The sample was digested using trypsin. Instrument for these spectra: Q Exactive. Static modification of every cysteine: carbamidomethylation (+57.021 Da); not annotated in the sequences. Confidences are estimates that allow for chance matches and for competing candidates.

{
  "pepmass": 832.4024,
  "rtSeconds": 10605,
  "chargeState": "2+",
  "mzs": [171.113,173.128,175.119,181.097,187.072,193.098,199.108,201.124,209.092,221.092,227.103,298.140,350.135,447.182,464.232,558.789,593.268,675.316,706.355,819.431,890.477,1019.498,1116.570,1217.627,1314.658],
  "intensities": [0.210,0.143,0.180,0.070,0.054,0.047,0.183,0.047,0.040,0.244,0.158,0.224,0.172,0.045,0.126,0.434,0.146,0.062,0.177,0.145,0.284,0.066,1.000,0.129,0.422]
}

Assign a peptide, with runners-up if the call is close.
YGEPTPEALLESAMR
How sure: very high
Alternatives: none found

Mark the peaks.
175.119: y1 +R, 464.232: y4 +SAM, 593.268: y5 +E, 706.355: y6 +L, 819.431: y7 +L, 890.477: y8 +A, 1116.570: y10 +PE, 558.789: y10²⁺, 1217.627: y11 +T, 1314.658: y12 +P, 221.092: b2 +YG, 350.135: b3 +E, 447.182: b4 +P, 193.098: a2, 171.113: internal PT-CO, 181.097: internal PT-H2O, 187.072: internal GE, 199.108: internal PT, 209.092: internal EP-H2O, 227.103: internal EP, 298.140: internal PEA